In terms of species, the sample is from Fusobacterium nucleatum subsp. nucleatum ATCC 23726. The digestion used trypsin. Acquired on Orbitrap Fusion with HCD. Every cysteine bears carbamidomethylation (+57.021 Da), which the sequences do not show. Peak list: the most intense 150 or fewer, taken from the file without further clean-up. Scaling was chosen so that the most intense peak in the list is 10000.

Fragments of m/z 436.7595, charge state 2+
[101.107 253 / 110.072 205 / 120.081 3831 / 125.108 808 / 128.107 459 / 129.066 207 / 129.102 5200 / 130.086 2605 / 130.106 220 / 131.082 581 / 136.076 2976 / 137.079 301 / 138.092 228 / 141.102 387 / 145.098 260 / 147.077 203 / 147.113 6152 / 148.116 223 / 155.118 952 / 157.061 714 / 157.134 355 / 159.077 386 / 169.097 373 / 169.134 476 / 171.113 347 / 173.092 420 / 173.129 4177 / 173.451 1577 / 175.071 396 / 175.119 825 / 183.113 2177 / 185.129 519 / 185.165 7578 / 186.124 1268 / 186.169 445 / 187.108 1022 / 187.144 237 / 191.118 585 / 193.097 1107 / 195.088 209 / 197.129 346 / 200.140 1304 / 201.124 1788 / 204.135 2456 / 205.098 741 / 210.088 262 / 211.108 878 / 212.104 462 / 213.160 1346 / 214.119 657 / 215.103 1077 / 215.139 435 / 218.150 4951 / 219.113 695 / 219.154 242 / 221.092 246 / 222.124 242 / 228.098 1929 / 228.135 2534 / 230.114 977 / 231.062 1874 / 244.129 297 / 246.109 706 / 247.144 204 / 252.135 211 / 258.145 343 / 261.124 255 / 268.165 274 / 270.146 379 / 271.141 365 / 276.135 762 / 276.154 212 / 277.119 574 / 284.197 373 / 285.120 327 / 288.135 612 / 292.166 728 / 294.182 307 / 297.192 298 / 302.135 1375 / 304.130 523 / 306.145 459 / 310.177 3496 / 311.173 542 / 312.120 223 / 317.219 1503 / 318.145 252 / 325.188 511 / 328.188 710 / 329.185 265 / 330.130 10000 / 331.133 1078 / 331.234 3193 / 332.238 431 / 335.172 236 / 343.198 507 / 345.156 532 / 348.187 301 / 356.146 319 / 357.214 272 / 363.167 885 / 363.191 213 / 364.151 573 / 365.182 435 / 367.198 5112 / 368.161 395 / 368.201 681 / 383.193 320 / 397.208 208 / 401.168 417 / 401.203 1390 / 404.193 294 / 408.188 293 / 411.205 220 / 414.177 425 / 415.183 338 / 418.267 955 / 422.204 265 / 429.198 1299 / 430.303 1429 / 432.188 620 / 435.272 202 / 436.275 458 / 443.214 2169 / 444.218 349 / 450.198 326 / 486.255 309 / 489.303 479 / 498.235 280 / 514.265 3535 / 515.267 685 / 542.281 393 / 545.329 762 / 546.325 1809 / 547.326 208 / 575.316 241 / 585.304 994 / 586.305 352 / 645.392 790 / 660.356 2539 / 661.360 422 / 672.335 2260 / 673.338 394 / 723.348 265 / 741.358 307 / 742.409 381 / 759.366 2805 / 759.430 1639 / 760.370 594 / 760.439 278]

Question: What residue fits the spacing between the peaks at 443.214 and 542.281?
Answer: A gap of 99.067 fits valine (V), residue mass 99.068.

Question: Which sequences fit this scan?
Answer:
1) IVDDVLAK (high, 99%)

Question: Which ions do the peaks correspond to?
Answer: imm(K) at 101.107, y1-H2O+ at 129.102, y1-NH3+ at 130.086, y1-H2O+ M+1 at 130.106, y1+ at 147.113, y1+ M+1 at 148.116, a2+ at 185.165, a2+ M+1 at 186.169, y2-H2O+ at 200.140, y2-NH3+ at 201.124, b2+ at 213.160, y2+ at 218.150, y2+ M+1 at 219.154, internal-VLA at 284.197, b3-H2O+ at 310.177, b3+ at 328.188, internal-VDD at 330.130, internal-VDD M+1 at 331.133, y3+ at 331.234, y3+ M+1 at 332.238, internal-VDDV at 429.198, y4+ at 430.303, b4+ at 443.214, b4+ M+1 at 444.218, b5+ at 542.281, y5+ at 545.329, y6+ at 660.356, y6+ M+1 at 661.360, y7+ at 759.430, y7+ M+1 at 760.439
Looks chimeric with: LSSAFGYK (2+), giving y3+ at 367.198, y4+ at 514.265, y5+ at 585.304, y6+ at 672.335, y7+ at 759.366